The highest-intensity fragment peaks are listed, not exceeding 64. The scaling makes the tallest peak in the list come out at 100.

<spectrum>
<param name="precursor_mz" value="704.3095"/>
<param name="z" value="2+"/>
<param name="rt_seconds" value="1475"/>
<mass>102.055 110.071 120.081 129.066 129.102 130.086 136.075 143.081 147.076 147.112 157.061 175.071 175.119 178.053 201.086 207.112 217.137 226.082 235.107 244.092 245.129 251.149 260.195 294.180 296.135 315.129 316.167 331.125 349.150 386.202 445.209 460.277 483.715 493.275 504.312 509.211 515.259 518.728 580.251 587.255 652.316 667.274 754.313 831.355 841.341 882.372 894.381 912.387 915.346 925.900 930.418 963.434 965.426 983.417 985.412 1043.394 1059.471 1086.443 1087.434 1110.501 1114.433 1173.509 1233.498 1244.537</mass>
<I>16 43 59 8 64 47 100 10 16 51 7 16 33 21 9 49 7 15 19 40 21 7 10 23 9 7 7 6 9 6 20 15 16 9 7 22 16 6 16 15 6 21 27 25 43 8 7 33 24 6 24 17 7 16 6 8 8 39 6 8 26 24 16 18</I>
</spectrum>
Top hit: YANEVNSDAGAFK with a sodium ion in place of a proton (+21.982 Da); the site is not settled (confidence 90%)
Source protein: Signal recognition particle subunit SRP68 (SRP68, Q9UHB9)
Interpreted peaks: y1 (147.112), y2 (294.180), y5 (493.275), y8 (831.355), y9 (930.418), y10 (1059.471), y11 (1173.509), y11^2 (587.255), y12 (1244.537), b2 (235.107), b3 (349.150), b8 (915.346), b10 (1043.394), b11 (1114.433), y1-H2O (129.102), y1-NH3 (130.086), a2 (207.112), a11 (1086.443), internal-AG (129.066), internal-NE-H2O (226.082), internal-NE (244.092), internal-ANE (315.129), immonium E (102.055), immonium F (120.081), immonium Y (136.075)

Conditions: Sample species: Homo sapiens. Cleaved with trypsin. The measurements used Q Exactive as the mass spectrometer and HCD for fragmentation.